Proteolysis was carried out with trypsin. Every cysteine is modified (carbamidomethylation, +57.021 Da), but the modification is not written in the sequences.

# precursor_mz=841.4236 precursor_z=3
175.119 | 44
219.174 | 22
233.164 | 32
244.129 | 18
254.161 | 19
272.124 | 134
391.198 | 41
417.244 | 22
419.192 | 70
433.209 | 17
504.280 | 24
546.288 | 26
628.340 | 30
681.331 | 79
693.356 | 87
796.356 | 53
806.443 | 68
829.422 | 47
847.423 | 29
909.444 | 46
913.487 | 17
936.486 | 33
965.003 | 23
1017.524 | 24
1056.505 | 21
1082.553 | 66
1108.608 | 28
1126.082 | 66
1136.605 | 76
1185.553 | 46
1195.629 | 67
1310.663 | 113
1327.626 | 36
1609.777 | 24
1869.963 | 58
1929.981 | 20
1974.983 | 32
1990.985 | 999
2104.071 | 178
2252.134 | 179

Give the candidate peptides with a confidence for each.
GDVFIPRQPSN[Deamidated]DLFEIFEIER
Match confidence: 0.95
Also possible: none

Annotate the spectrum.
y1 (175.12), y3 (417.24), y4 (546.29), y5 (693.36), y6 (806.44), y8 (1082.55), y9 (1195.63), y10 (1310.66), y13 (1609.78), y16 (1990.99), y17 (2104.07), y18++ (1126.08), b3 (272.12), b4 (419.19), b8 (913.49), b12 (1327.63), a3 (244.13), a4 (391.20), PR internal (254.16), PRQPSN[Deamidated] internal (681.33)

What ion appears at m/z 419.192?
The ion at m/z 419.192 is b4, corresponding to the first 4 residues (GDVF), charge 1+.

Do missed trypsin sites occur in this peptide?
1 in total, after R7.

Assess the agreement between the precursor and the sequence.
Error 0.0 ppm vs. calculated m/z 841.4236.